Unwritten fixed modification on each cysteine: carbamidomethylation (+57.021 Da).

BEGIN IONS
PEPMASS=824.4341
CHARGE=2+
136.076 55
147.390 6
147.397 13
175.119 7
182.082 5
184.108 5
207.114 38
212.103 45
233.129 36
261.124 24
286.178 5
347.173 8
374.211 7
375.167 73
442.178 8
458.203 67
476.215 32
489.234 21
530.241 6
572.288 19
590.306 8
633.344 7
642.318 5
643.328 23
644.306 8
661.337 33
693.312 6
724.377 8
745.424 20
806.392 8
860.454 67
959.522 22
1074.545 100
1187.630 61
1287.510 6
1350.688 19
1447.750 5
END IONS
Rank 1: LSPYLDVDSSSPIVR
Confidence: 99%
Lower-ranked matches: -
Mods: none | Precursor mass error: +1.3 ppm | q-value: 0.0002
Identified fragments: {"immonium Y": 136.08, "y1": 175.12, "int. PY-CO": 233.13, "int. PY": 261.12, "int. PYL": 374.21, "int. PYLD": 489.23, "y13++": 724.38, "y7": 745.42, "y8": 860.45, "y9": 959.52, "y10": 1074.55, "y11": 1187.63, "y12": 1350.69, "y13": 1447.75}

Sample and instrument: The study's record names Spodoptera frugiperda and Trichoplusia ni. Proteins were proteolysed with trypsin. Note that fragments of known charge are reported as if singly charged.